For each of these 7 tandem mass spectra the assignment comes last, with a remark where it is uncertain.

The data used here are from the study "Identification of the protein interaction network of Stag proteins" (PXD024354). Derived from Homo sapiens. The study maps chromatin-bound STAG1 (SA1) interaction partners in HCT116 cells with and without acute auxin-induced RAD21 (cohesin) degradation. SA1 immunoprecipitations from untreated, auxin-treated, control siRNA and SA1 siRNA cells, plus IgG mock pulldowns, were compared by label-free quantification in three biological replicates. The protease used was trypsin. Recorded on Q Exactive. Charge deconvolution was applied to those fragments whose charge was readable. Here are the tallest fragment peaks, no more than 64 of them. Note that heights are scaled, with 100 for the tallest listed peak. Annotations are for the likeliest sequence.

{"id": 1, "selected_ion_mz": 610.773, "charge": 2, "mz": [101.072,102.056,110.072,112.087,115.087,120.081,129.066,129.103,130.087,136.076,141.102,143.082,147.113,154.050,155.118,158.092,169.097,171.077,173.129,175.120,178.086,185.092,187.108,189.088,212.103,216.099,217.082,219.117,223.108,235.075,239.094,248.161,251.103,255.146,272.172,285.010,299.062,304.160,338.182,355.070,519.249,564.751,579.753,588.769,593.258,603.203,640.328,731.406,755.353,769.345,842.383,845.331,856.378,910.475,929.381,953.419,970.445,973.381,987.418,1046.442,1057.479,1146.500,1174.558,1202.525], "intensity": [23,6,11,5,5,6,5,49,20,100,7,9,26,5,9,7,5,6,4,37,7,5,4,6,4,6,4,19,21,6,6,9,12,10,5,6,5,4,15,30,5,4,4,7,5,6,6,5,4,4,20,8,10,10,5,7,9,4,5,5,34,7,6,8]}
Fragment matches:
147.113 → y(1)
248.161 → y(2)
755.353 → y(6)
842.383 → y(7)
970.445 → y(8)
1057.479 → y(9)
251.103 → b(2)
603.203 → b(5)
845.331 → b(7)
973.381 → b(8)
129.103 → y(1)-H2O
130.087 → y(1)-NH3
953.419 → y(8)-NH3
223.108 → a(2)
101.072 → imm. Q
102.056 → imm. E
136.076 → imm. Y
Best candidate: YSQSDLEQTK with a sodium ion in place of a proton (+21.982 Da); the site is not settled (0.90)
Neutral mass: 1219.531 Da

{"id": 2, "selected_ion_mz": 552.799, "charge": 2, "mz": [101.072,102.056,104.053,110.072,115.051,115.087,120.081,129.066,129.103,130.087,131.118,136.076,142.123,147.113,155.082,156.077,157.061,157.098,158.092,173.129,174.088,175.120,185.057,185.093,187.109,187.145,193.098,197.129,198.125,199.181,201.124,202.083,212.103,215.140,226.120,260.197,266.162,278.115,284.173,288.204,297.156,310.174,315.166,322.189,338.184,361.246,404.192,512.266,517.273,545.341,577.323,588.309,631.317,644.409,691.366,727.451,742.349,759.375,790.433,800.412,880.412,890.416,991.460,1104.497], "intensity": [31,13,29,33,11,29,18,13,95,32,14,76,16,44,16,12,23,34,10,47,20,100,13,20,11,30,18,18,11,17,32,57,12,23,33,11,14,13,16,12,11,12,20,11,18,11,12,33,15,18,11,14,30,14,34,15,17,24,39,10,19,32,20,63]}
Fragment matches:
147.113 → y(1)
260.197 → y(2)
361.246 → y(3)
577.323 → y(5)
691.366 → y(6)
790.433 → y(7)
202.083 → b(2)
315.166 → b(3)
129.103 → y(1)-H2O
130.087 → y(1)-NH3
185.057 → b(2)-NH3
297.156 → b(3)-H2O
174.088 → a(2)
102.056 → imm. E
Best candidate: NSLVNSETLK (0.99)
Bonds covered: 7 of 9 | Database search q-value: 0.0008 | Neutral mass: 1103.583 Da | Termini: one end was not made by the enzyme

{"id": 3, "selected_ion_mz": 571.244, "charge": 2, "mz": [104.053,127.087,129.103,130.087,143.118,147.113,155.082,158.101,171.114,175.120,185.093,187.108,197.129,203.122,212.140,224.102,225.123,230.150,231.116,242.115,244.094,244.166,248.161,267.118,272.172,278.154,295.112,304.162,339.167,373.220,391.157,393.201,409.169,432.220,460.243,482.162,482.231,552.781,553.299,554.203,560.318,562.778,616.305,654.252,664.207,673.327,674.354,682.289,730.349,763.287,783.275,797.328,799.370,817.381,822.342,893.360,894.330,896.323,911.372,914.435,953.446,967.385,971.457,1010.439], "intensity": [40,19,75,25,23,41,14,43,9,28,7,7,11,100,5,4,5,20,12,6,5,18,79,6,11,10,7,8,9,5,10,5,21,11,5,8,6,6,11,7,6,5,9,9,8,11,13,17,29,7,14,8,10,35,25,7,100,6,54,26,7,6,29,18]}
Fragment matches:
147.113 → y(1)
248.161 → y(2)
460.243 → y(4)
797.328 → y(7)
911.372 → y(8)
1010.439 → y(9)
231.116 → b(2)
894.330 → b(8)
129.103 → y(1)-H2O
130.087 → y(1)-NH3
230.150 → y(2)-H2O
893.360 → y(8)-H2O
203.122 → a(2)
104.053 → imm. M
Best candidate: MVNDAEPDTK with a sodium ion in place of a proton (+21.982 Da); the site is not settled (0.90)
Neutral mass: 1140.473 Da

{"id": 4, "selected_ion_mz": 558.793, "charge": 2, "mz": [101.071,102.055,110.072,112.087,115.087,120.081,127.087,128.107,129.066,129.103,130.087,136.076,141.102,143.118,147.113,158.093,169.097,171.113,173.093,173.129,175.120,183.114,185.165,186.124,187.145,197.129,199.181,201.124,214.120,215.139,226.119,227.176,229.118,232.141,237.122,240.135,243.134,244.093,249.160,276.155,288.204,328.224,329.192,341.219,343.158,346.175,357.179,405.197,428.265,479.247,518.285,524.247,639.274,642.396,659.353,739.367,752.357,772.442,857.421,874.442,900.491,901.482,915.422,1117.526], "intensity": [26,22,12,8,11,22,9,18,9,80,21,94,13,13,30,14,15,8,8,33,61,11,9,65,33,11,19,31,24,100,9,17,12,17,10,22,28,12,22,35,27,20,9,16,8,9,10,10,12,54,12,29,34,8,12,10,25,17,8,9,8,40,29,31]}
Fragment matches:
276.155 → y(2)
405.197 → y(3)
518.285 → y(4)
243.134 → b(2)
857.421 → y(7)-NH3
215.139 → a(2)
101.071 → imm. Q
102.055 → imm. E
Best candidate: LEQDILEKE (0.70)
Neutral mass: 1115.571 Da

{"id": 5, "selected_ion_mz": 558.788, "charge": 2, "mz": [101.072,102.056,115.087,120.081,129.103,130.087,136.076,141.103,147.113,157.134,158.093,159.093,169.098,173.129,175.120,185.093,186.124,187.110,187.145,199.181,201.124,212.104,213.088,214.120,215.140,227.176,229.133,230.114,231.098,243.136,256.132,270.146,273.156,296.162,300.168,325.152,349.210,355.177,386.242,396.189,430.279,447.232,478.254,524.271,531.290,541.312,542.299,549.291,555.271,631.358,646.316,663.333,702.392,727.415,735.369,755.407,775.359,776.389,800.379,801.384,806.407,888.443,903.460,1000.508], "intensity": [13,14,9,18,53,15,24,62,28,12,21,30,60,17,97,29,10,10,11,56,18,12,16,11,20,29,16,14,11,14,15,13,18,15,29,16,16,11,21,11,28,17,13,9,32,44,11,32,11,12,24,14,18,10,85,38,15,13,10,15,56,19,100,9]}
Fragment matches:
147.113 → y(1)
349.210 → y(3)
478.254 → y(4)
549.291 → y(5)
735.369 → y(6)
806.407 → y(7)
903.460 → y(8)
214.120 → b(3)
129.103 → y(1)-H2O
130.087 → y(1)-NH3
186.124 → a(3)
355.177 → internal PAW
102.056 → imm. E
159.093 → imm. W
Best candidate: GGVPAWAETTK (0.99)
Bonds covered: 7 of 10 | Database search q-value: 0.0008 | Neutral mass: 1115.561 Da | Termini: one end was not made by the enzyme

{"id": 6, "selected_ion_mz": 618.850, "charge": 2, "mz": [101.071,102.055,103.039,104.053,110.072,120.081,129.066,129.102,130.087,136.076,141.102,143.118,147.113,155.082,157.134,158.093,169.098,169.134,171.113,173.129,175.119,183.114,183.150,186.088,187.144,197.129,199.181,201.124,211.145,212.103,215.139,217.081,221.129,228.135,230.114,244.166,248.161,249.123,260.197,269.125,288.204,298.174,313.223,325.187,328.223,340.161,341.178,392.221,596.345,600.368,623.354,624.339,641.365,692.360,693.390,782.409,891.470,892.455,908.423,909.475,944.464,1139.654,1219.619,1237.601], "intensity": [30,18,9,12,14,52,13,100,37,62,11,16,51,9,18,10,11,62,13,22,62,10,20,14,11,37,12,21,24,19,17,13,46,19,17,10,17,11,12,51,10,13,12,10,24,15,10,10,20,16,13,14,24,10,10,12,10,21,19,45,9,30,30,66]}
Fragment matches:
328.223 → y(3)
596.345 → y(6)
171.113 → b(2)
228.135 → b(3)
641.365 → b(7)
909.475 → b(10)
623.354 → b(7)-H2O
624.339 → b(7)-NH3
891.470 → b(10)-H2O
892.455 → b(10)-NH3
143.118 → a(2)
101.071 → imm. Q
Best candidate: LGGLTQAPGNPVL (0.65)
Neutral mass: 1235.685 Da

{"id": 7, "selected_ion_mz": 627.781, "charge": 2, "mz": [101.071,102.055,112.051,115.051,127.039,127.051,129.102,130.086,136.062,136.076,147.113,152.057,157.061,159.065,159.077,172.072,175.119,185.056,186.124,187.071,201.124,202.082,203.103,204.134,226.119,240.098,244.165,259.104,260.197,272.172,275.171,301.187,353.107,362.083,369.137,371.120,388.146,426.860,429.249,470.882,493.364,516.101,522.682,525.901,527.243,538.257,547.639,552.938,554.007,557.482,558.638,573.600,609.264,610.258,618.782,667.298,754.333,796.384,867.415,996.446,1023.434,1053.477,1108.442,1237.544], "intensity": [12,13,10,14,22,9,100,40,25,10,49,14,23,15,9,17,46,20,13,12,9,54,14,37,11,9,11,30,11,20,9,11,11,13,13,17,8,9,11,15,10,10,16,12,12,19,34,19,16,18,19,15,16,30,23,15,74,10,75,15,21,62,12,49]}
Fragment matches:
147.113 → y(1)
204.134 → y(2)
275.171 → y(3)
429.249 → y(5)
667.298 → y(7)
754.333 → y(8)
867.415 → y(9)
996.446 → y(10)
1053.477 → y(11)
527.243 → y(11)++
202.082 → b(2)
259.104 → b(3)
388.146 → b(4)
1108.442 → b(12)
129.102 → y(1)-H2O
130.086 → y(1)-NH3
186.124 → y(2)-H2O
185.056 → b(2)-NH3
371.120 → b(4)-NH3
618.782 → precursor-H2O++
159.077 → internal GE-CO
172.072 → internal NG
187.071 → internal GE
201.124 → internal LS
226.119 → internal PGA
102.055 → imm. E
Best candidate: SNGELSESPGAGK with a sodium ion in place of a proton (+21.982 Da) (unlocalised) (0.90)
Neutral mass: 1253.547 Da